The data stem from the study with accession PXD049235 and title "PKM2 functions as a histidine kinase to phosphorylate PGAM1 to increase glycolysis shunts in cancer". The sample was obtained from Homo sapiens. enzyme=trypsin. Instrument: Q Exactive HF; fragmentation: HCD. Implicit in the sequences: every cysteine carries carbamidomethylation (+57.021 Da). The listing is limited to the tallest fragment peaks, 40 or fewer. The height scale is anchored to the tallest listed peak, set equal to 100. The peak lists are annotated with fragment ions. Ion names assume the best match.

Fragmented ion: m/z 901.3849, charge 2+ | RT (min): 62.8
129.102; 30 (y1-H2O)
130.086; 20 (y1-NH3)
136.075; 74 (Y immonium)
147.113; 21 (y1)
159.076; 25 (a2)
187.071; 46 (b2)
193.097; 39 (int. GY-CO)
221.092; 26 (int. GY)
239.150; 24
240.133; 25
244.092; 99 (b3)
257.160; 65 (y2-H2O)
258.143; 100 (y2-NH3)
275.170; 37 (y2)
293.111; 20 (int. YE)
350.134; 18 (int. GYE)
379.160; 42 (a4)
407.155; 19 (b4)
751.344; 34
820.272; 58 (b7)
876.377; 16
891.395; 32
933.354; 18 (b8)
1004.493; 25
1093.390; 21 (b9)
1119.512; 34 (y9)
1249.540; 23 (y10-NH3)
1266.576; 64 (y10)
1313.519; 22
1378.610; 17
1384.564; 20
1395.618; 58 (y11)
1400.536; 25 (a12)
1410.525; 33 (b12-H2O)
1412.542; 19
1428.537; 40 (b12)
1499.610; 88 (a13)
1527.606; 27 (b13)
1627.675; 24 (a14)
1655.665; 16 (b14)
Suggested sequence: DAGYEFDICFTSVQK with a sodium ion in place of a proton (+21.982 Da) (unlocalised)
Estimated confidence: 90%
Source protein: Phosphoglycerate mutase 1 (PGAM1, P18669)
Protein positions: 47-61
Precursor neutral mass: 1800.755 Da